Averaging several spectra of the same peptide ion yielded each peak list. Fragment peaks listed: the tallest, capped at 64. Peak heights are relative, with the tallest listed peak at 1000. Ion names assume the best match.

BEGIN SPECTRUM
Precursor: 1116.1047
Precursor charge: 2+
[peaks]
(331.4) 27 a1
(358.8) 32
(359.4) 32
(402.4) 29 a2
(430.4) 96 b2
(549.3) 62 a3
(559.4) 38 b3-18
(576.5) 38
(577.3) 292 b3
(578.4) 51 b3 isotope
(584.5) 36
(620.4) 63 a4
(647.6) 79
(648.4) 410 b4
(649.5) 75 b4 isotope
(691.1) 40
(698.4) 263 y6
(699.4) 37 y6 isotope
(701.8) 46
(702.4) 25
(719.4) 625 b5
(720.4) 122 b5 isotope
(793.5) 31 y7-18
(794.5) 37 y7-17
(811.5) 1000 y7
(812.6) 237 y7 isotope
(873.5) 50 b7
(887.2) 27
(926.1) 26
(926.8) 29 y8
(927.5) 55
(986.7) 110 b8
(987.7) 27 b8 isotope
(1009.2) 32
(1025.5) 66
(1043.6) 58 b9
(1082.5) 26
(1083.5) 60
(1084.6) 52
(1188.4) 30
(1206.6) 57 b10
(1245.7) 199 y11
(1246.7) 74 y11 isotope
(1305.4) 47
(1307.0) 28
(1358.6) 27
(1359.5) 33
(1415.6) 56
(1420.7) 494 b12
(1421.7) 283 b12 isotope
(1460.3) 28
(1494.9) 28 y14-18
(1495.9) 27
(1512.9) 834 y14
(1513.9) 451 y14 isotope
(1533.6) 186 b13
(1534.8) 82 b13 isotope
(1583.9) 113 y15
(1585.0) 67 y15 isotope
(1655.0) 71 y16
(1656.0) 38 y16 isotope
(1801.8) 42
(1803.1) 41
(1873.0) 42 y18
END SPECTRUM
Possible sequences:
1) [TMT6plex]-EAFAAPGLGYVDIPNAQIR	confident, 99%
Mods: a TMT 6/10/11-plex tag on the N-terminus
Calculated mass: 2230.1949 Da

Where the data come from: Organism(s): Zea mays. Fragmentation method: CID. Fragments were measured at unit resolution, so match them within 0.5 m/z.